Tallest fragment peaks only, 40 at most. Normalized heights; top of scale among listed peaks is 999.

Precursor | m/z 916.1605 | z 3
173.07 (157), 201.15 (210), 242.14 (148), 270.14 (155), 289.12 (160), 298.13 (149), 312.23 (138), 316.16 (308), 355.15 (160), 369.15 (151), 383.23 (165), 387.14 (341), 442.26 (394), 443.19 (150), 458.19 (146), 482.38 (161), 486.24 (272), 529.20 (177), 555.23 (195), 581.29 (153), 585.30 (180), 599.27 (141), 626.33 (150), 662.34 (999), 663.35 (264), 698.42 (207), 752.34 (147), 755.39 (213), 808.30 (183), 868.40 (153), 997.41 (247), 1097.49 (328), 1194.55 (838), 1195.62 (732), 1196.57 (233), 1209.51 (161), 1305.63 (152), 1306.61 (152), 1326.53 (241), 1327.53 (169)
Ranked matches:
- VTDVAVLVVAADDGVQPQTIEAISHAK (very high, 98%)
Mods: none
Formula: C120H200N32O41
Intensity explained: 62%
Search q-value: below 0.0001
From protein: Translation initiation factor IF-2 (infB, Q10XM3)
Protein positions: 632-658
Measured neutral mass: 2745.460 Da
Stretches of unproven order: V1-T2, V4-A5, V8-V15, Q18-T19, H25-K27
Fragment matches:
173.07: a(2)
201.15: b(2)
298.13: b(3)-18
316.16: b(3)
355.15: y(3)
442.26: y(4)
443.19: y(4)+i
486.24: b(5)
555.23: y(5)
585.30: b(6)
626.33: y(6)
662.34: y(12)(2+)
698.42: b(7)
755.39: y(7)
868.40: y(8)
1097.49: y(10)
1194.55: y(11)
1195.62: y(11)+i
1305.63: y(12)-17
1306.61: y(12)-17+i

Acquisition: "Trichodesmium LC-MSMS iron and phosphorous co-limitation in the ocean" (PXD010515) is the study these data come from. Sample organism: Trichodesmium erythraeum IMS101. The sample: strain: IMS101. Proteolysis was carried out with trypsin. Note that the instrument was Orbitrap Fusion. Fragment tolerance: 0.5 m/z.